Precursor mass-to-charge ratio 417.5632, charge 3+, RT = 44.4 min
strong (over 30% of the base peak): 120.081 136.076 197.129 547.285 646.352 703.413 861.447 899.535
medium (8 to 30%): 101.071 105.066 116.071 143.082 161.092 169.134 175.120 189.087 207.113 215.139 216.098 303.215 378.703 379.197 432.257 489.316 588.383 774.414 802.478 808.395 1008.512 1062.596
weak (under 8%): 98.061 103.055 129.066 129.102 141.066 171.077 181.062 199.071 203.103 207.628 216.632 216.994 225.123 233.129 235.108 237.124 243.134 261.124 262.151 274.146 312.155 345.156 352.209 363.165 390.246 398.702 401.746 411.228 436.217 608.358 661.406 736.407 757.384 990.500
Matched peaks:
899.535	y8
861.447	b8
136.076	immonium Y
703.413	y6
1062.596	y9
802.478	y7
161.092	a2
175.120	y1
489.316	y4
588.383	y5
189.087	b2
312.155	int(PVD)
390.246	y3
401.746	y7^2
352.209	y6^2
262.151	y2
171.077	b2-H2O
Possible peptides:
#1 STYPVDVVKSR 0.99
Elemental formula: C55H91N15O18; Calculated monoisotopic mass: 1249.6667 Da; Precursor error: +0.9 ppm; Intensity explained: 41%; Cleavages seen: 9 of 10; Precursor neutral mass: 1249.668 Da
Likely also present: ELFSQVDEKR [z=3] - b2 243.134, y2 303.215, y3 432.257, y4 547.285, y5 646.352, y6 774.414, y8 1008.512

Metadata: The sample material stems from Homo sapiens. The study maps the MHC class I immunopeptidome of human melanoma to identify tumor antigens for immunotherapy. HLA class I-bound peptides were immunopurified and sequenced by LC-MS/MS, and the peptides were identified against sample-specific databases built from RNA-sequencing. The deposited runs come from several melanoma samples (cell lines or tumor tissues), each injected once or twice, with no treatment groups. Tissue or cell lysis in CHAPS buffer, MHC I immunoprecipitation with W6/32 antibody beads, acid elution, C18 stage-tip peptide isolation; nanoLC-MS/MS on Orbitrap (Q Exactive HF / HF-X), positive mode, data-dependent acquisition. Prep note: protease digestion skipped.